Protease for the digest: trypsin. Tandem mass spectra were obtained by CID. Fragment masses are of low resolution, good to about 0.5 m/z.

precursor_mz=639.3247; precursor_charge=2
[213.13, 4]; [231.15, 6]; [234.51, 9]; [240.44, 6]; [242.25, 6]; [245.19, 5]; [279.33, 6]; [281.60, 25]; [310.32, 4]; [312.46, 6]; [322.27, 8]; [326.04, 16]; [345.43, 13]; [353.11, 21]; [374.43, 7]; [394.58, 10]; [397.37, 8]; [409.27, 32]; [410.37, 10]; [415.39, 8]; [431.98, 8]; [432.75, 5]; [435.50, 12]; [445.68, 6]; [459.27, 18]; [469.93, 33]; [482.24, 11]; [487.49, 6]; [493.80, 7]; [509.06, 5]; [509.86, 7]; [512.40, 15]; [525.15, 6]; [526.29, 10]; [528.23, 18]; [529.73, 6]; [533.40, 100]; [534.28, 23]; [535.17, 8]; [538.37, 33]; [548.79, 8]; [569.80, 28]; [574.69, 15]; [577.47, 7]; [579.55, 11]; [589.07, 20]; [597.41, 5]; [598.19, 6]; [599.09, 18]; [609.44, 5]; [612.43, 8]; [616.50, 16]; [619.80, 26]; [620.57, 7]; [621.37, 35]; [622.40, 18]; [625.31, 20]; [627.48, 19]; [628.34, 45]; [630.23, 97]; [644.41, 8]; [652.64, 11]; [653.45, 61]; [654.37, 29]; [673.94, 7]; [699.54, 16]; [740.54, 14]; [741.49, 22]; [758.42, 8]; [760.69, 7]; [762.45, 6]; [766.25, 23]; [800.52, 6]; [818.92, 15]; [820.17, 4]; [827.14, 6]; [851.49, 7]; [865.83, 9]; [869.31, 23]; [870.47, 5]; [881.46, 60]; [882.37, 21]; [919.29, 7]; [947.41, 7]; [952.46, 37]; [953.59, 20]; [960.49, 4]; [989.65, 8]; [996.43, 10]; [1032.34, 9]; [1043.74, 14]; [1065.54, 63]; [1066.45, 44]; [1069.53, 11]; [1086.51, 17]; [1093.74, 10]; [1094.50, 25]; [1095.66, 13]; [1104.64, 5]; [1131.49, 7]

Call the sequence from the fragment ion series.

Precursor m/z 639.3247, charge 2+, neutral mass 1276.635 Da.

The y series is read from the C-terminus and starts from water plus a proton (19.018):
y2 322.27: +303.25 = a gap that could be F + R, or M(+15.99) + R
y3 409.27: +87.00 = S
y4 538.37: +129.10 = E
y5 653.45: +115.08 = D
y6 766.25: +112.80 = L/I
y7 881.46: +115.21 = D
y8 952.46: +71.00 = A
y9 1065.54: +113.08 = L/I
Last y -> MH+ (whole peptide): 212.10 = a gap that could be D + P, or L/I + V

b series, N-terminal residue first, counted from a proton (1.007):
b2 213.13: +212.12 = a gap that could be D + P, or L/I + V
b4 397.37: +184.24 = a gap that could be A + L/I, or P + S
b5 512.40: +115.03 = D
b6 625.31: +112.91 = L/I
b7 740.54: +115.23 = D
b8 869.31: +128.77 = E
From the final b ion to the full peptide (MH+, water subtracted): 390.32 = an unread stretch

Reading, N- to C-terminus: (212.12 Da)LADLDES(303.25 Da) (unresolved stretches are given as masses). Read L as L or I.

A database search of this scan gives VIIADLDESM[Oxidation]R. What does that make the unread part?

VI weighs 212.152, for the gap of 212.12.
M[Oxidation]R weighs 303.137, for the gap of 303.25.
Calculated mass 1276.633 Da; observed 1276.635 Da.

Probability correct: 99%
Peak annotations: y9^2+ at 533.40 | parent-H2O^2+ at 630.23 | y9 at 1065.54 | y5 at 653.45 | y7 at 881.46 | y9 M+1 at 1066.45 | y8 at 952.46 | y4 at 538.37 | y3 at 409.27 | y5 M+1 at 654.37 | b8 at 869.31 | y6 at 766.25 | y7 M+1 at 882.37 | b6 at 625.31 | y8 M+1 at 953.59 | b5 at 512.40 | b7 at 740.54 | y3 M+1 at 410.37 | y2 at 322.27 | b4 at 397.37 | b8-H2O at 851.49 | b8 M+1 at 870.47 | a6 at 597.41 | b2 at 213.13